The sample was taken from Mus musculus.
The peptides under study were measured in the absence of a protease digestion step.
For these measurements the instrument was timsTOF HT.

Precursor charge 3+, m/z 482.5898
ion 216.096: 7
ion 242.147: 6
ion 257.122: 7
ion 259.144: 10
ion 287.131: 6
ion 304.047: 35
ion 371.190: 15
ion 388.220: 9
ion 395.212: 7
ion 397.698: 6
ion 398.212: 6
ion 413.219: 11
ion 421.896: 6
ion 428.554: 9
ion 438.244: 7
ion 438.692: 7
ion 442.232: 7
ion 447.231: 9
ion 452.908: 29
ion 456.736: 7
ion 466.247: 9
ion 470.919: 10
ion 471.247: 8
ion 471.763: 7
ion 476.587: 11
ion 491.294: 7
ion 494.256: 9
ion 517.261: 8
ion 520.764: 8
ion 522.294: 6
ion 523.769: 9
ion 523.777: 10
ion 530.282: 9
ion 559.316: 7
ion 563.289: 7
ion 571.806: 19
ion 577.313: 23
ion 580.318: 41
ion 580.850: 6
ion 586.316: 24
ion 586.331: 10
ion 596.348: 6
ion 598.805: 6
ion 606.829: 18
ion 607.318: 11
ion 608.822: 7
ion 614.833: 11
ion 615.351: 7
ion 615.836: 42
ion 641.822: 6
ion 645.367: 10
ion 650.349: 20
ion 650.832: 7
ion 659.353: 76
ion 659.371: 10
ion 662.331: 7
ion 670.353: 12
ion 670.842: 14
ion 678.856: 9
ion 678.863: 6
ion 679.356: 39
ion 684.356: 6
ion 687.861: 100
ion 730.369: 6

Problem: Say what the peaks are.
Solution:
y12^2: 687.861
y11^2: 659.353
y10^2: 615.836
y9^2: 580.318
y12-NH3^2: 679.356
b11^2: 586.316
b11-H2O^2: 577.313
b12^2: 650.349
y9-NH3^2: 571.806
y10-H2O^2: 606.829
y3-NH3: 371.190
b7: 670.353
y10-NH3^2: 607.318
precursor-H2O^3: 476.587
y5: 645.367
y8^2: 523.777
y3: 388.220
y12-H2O^2: 678.856
y4: 517.261
b10-H2O^2: 520.764
b3: 216.096
y11-NH3^2: 650.832
b9-NH3^2: 456.736
b12-NH3^2: 641.822
b4: 287.131

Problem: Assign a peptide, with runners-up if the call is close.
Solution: AGSALNRMKELQQ
Assignment confidence: 0.99
Alternatives: none in contention

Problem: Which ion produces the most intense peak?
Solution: At m/z 687.861 the ion is y12^2, which denotes the last 12 residues (GSALNRMKELQQ), charge 2+.